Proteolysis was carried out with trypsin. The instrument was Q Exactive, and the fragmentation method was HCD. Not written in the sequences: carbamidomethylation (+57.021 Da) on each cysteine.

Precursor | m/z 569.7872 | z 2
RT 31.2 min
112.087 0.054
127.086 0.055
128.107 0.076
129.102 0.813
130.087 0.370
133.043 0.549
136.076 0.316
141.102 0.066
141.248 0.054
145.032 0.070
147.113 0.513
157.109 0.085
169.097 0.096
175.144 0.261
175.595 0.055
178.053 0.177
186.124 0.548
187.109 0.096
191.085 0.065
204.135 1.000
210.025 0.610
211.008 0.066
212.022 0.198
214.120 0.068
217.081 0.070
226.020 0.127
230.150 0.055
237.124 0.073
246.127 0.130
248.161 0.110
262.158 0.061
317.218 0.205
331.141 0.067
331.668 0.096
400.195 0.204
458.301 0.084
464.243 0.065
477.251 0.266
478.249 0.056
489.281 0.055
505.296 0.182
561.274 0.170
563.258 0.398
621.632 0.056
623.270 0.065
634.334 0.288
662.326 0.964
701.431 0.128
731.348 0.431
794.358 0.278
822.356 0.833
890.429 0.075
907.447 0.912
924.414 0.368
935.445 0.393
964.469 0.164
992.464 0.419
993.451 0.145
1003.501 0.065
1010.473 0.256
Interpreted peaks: y2+ 204.135; b5+ 662.326; a7+ 907.447; b6+ 822.356; y1-H2O+ 129.102; immonium C(cam) 133.043; y2-H2O+ 186.124; y1+ 147.113; b8+ 992.464; b4+ 563.258; b7+ 935.445; y1-NH3+ 130.087; immonium Y 136.076; a5+ 634.334; a6+ 794.358; y4+ 477.251; y3+ 317.218; b3+ 400.195; p-NH3++ 561.274; a8+ 964.469; b5++ 331.668; y2-NH3+ 187.109; immonium R-NH3 112.087
Shortlist:
1. RNEYVCLGK (prob. 99%)
Chemical formula: C48H79N15O15S
Monoisotopic mass: 1137.5601 Da
Precursor error: -0.2 ppm
Explained intensity: 68%
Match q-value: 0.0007
Stretches of unproven order: R1-E3